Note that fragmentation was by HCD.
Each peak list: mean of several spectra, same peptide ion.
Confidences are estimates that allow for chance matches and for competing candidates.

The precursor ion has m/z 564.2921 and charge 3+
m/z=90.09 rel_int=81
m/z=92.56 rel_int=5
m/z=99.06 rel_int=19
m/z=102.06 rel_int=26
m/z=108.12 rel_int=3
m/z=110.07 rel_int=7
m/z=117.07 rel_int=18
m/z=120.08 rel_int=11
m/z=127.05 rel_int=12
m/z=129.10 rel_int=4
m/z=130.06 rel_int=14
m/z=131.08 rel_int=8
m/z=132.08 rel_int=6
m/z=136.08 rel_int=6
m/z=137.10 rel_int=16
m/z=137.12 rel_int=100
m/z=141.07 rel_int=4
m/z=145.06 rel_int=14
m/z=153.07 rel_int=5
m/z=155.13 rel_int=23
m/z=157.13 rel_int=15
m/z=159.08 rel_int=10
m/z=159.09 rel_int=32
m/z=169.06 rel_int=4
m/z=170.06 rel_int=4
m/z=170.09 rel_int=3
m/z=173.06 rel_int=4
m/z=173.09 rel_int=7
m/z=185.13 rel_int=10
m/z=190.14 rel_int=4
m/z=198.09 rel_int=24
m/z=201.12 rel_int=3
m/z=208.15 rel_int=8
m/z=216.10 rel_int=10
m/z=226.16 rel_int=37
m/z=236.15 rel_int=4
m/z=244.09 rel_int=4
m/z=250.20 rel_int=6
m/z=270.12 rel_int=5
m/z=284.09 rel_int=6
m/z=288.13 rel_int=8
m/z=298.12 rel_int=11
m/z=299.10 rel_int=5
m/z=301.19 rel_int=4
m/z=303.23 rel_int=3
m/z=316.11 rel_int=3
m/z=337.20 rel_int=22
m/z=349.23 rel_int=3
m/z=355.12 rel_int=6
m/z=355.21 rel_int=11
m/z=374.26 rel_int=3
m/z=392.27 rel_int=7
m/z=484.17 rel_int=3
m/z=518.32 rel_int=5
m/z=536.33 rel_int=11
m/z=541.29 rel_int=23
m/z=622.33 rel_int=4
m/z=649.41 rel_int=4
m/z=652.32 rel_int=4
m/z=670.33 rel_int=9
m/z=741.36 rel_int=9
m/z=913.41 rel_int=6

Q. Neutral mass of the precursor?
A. With 1.00728 as the proton mass, (m/z − 1.00728) × 3 = 1689.854 Da.

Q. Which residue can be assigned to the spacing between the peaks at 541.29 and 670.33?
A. Difference 129.04, in line with glutamate (E) (residue mass 129.04).

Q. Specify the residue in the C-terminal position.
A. K = lysine.

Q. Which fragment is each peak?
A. 155.13 [y1], 226.16 [y2], 355.21 [y3], 541.29 [y4], 670.33 [y5], 741.36 [y6], 913.41 [y8], 145.06 [b2], 216.10 [b3], 536.33 [b6], 649.41 [b7], 137.12 [y1-H2O], 208.15 [y2-H2O], 337.20 [y3-H2O], 652.32 [y5-H2O], 127.05 [b2-H2O], 198.09 [b3-H2O], 518.32 [b6-H2O], 117.07 [a2], 244.09 [int. GDA], 316.11 [int. DAE], 392.27 [int. ALK(+8)A], 102.06 [E immonium], 159.09 [W immonium]

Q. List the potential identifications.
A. GSALK(+8)ALEGDAEWEAK(+8), 0.99

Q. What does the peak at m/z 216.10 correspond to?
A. mz=216.10; ion=b3; description=the first 3 residues (GSA), charge 1+

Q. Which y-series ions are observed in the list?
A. y1, y2, y3, y4, y5, y6 and y8.